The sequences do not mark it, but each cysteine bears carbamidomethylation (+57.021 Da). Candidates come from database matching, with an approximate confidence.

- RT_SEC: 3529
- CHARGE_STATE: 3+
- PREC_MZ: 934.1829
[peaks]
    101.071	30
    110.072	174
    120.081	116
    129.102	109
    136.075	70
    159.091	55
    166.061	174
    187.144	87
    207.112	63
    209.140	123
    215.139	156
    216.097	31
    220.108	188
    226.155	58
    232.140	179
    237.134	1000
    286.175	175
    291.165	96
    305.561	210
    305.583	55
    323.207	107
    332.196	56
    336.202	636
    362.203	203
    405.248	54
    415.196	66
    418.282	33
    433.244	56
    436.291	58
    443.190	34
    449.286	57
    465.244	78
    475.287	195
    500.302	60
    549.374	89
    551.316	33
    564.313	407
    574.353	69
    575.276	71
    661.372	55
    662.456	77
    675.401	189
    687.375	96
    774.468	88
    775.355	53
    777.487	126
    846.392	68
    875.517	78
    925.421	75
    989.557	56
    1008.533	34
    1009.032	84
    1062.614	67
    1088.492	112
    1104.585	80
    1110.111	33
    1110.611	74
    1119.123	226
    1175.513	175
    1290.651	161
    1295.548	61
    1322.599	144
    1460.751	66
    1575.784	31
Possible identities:
#1 VHVIDPPKIILDGLDADNTVTVIAGSK (prob. 0.99)
Modifications: none; Chemical formula: C125H210N32O40; Bonds covered: 17 of 26; Protein: Myosin-binding protein C, slow-type (Mybpc1, A0A571BEN1); Protein positions: 503-529
Peak labels: 237.134 -> b2, 336.202 -> b3, 564.313 -> b5, 1119.123 -> y22++, 362.203 -> y4, 475.287 -> y5, 675.401 -> y7, 110.072 -> imm H, 1290.651 -> y13, 209.140 -> a2, 129.102 -> y1-H2O, 323.207 -> int. PPK, 291.165 -> y3, 549.374 -> int. PPKII, 774.468 -> y8, 1104.585 -> y11, 465.244 -> int. HVID, 875.517 -> y9, 662.456 -> int. PPKIIL, 1110.611 -> y22-NH3++, 574.353 -> y6, 1460.751 -> y15, 500.302 -> b9++, 436.291 -> int. PPKI, 226.155 -> int. PK, 449.286 -> b4, 989.557 -> y10, 1110.111 -> y22-H2O++, 1575.784 -> y16, 216.097 -> int. NT

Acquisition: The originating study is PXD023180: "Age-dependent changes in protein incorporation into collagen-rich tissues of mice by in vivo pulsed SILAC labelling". The sample was obtained from Mus musculus. Sample details: treatment: pulsed SILAC heavy lysine diet. Proteolysis was carried out with trypsin. Fragmentation = HCD.